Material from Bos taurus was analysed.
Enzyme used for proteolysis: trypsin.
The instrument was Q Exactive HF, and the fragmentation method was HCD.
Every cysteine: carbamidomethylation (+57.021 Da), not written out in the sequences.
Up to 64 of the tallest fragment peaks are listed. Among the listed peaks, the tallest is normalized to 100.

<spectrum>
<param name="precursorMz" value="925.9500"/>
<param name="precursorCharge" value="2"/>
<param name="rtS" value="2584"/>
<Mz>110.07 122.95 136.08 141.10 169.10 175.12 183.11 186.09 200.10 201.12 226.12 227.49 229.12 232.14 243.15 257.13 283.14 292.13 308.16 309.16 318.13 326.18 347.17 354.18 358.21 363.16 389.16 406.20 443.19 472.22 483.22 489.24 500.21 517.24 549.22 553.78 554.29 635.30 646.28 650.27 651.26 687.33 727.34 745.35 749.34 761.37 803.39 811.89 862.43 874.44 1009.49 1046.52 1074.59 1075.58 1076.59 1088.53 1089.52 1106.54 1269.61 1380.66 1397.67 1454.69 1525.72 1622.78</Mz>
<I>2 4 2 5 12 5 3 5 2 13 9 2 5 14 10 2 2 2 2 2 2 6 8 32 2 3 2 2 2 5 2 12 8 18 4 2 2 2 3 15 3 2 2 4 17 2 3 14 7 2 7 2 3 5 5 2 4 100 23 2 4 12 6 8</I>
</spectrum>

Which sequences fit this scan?
* EVPAGQYPFIVTSDDGR	firm

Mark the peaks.
y10 at 1106.54; int PAGQ at 354.18; y11 at 1269.61; int PAGQY at 517.24; y7 at 749.34; y6 at 650.27; y2 at 232.14; y15 2+ at 811.89; a2 at 201.12; int PA at 169.10; y13 at 1454.69; int PAG at 226.12; y3 at 347.17; y15 at 1622.78; y8 at 862.43; y9 at 1009.49; y14 at 1525.72; int PA-CO at 141.10; y1 at 175.12; int GQ at 186.09; b2 at 229.12; y5 at 549.22; b7 at 745.35; y12 at 1397.67; y10-NH3 at 1089.52; y15-NH3 2+ at 803.39; int QY at 292.13; b3-H2O at 308.16; int PFI at 358.21; y11 2+ at 635.30; y10 2+ at 553.78; y10-H2O at 1088.53; b7-H2O at 727.34; imm(Y) at 136.08

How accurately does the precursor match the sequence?
Error in ppm: +0.4 (calculated m/z 925.9496).

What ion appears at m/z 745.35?
Ion: b7. m/z: 745.35. Corresponds to the first 7 residues (EVPAGQY), charge 1+.

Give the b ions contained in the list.
b2 and b7.